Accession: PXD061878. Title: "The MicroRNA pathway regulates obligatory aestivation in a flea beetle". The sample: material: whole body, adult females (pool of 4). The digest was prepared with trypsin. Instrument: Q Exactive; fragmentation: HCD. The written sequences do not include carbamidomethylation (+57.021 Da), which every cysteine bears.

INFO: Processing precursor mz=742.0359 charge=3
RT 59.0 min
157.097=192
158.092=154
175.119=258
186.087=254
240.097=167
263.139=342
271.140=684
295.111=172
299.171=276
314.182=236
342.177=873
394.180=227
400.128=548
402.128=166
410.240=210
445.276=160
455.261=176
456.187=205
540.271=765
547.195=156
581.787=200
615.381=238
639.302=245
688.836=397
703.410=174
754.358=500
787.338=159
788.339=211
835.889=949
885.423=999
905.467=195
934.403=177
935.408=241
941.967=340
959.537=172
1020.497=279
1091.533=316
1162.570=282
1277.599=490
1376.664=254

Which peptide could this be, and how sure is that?
GVNAIVYMVDAADSDKIEASR, confident, 99%

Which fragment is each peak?
885.423: y16++
835.889: y15++
342.177: b4
271.140: b3
754.358: y14++
1277.599: y12
688.836: y13++
263.139: internal VY
941.967: y17++
1091.533: y10
1162.570: y11
1020.497: y9
299.171: internal NAI
175.119: y1
1376.664: y13
186.087: internal NA
639.302: y12++
314.182: a4
394.180: internal VYM
581.787: y11++
905.467: y8
157.097: b2
455.261: b5
703.410: y6
295.111: internal YM
158.092: y1-NH3

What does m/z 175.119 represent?
The peak at m/z 175.119 is y1: the last residue (R), charge 1+.